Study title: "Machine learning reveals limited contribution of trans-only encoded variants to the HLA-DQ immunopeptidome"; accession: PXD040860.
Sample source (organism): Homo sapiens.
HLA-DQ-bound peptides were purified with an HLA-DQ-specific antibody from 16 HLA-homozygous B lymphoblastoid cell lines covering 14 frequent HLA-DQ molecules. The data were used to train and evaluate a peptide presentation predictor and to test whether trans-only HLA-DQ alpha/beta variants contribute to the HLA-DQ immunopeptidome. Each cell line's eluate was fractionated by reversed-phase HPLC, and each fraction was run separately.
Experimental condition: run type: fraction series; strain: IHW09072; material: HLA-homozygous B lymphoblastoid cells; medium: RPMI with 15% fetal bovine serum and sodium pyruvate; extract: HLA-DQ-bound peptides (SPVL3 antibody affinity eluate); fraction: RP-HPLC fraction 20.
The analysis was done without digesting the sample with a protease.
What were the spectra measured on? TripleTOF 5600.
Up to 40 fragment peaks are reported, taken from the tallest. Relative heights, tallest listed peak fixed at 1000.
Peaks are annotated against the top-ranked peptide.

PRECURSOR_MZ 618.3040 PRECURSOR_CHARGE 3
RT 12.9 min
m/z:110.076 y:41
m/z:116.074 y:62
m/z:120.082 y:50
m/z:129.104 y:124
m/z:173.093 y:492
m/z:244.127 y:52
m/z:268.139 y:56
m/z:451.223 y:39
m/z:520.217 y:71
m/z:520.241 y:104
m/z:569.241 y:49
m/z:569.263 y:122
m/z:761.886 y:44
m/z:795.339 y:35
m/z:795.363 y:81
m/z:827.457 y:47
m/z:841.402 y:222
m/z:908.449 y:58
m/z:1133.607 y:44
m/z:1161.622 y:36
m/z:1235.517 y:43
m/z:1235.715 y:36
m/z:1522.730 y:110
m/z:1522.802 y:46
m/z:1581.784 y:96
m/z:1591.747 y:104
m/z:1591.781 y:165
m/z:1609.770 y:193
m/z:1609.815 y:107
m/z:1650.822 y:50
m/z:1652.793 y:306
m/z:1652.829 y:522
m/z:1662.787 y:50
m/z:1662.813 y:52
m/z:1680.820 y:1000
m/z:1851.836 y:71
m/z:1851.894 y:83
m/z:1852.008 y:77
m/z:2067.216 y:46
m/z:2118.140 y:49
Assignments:
- 173.093: y2 +PG
- 244.127: y3 +A
- 268.139: b2 +[Gln->pyro-Glu]-QR
- 520.217: b4 +HD
- 795.363: b7 +GAF
- 908.449: b8 +L
- 1522.730: b13
- 761.886: b13^2+
- 1609.770: b14 +S
- 1680.820: b15 +A
- 1591.747: b14-H2O
- 1662.787: b15-H2O
- 1581.784: a14
- 1652.829: a15
- 120.082: immonium F
Likeliest peptide: [Gln->pyro-Glu]-QRHDGAFLIRESESAPG
Posterior probability: 90%
Modified residues: cyclisation to pyroglutamate on the N-terminus | Calculated mass: 1851.8864 Da | Bond coverage: 7 of 16 | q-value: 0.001 | From protein: Growth factor receptor-bound protein 2 (GRB2, P62993) | Position in protein: 77-93 | Organism: Homo sapiens | Measured neutral mass: 1851.890 Da